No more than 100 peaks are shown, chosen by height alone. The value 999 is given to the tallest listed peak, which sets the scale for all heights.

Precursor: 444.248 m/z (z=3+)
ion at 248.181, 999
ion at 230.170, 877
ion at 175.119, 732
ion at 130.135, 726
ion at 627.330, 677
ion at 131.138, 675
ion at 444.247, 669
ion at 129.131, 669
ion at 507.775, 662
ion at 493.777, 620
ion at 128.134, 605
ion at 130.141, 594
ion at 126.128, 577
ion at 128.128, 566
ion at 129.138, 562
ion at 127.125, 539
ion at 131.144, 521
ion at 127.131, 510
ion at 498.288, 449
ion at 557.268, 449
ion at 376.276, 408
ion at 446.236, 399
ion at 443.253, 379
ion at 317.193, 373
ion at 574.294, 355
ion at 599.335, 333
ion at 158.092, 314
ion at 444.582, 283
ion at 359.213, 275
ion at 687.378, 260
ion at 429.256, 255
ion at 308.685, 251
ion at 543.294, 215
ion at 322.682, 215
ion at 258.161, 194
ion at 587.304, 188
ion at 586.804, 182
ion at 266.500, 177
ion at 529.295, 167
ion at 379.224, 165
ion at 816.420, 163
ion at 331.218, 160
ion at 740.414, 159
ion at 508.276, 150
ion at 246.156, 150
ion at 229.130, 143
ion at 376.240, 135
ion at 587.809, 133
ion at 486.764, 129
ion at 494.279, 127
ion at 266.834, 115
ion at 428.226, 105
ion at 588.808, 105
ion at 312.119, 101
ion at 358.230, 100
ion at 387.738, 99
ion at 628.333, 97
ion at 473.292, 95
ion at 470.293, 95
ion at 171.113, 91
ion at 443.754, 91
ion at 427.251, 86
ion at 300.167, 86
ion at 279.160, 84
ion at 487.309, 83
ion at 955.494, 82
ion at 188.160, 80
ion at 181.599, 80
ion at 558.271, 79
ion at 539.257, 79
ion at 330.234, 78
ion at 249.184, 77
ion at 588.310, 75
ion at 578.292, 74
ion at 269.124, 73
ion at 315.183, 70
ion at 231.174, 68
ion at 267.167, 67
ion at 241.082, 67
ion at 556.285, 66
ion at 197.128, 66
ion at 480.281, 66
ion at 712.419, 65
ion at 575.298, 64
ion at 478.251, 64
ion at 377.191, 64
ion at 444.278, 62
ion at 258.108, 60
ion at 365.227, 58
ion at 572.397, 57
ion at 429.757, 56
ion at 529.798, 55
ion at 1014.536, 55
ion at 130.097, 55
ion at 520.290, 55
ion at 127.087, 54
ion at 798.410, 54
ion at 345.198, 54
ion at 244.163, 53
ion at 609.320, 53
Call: (tmt)-ERELQEAAR
Estimated confidence: 99%
PTMs: a TMT 6/10/11-plex tag on the N-terminus | Formula: C52[13C]4H96N17[15N]O19 | Matched intensity: 69% | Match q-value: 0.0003 | From protein: Drebrin-like protein (Dbnl, Q9JHL4) | Organism: Rattus norvegicus
What each peak is:
| m/z | ion |
|---|---|
| 175.119 | y1 |
| 246.156 | y2 |
| 317.193 | y3 |
| 446.236 | y4 |
| 574.294 | y5 |
| 687.378 | y6 |
| 816.420 | y7 |
| 486.764 | y8^2 |
| 359.213 | b1 |
| 258.161 | b2^2 |
| 322.682 | b3^2 |
| 379.224 | b4^2 |
| 1014.536 | b6 |
| 507.775 | b6^2 |
| 543.294 | b7^2 |
| 158.092 | y1-NH3 |
| 229.130 | y2-NH3 |
| 300.167 | y3-NH3 |
| 428.226 | y4-H2O |
| 556.285 | y5-H2O |
| 557.268 | y5-NH3 |
| 798.410 | y7-H2O |
| 955.494 | y8-NH3 |
| 478.251 | y8-NH3^2 |
| 498.288 | b2-NH3 |
| 627.330 | b3-NH3 |
| 740.414 | b4-NH3 |
| 331.218 | a1 |
| 444.247 | prec^3 |
| 258.108 | QE internal |
| 230.170 | cleaved tag |
| 126.128 | reporter |
| 127.125 | reporter |
| 127.131 | reporter |
| 128.128 | reporter |
| 128.134 | reporter |
| 129.131 | reporter |
| 129.138 | reporter |
| 130.135 | reporter |
| 130.141 | reporter |
| 131.138 | reporter |
| 131.144 | reporter |
| 231.174 | cleaved tag 13C |
| 444.582 | prec^3 13C |
| 508.276 | b6^2 13C |
| 558.271 | y5-NH3 13C |
| 575.298 | y5 13C |
| 628.333 | b3-NH3 13C |

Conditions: Material from Rattus norvegicus was analysed. Recorded for this sample: material: whole brain. Protease: trypsin. Instrument: Orbitrap Fusion, HCD.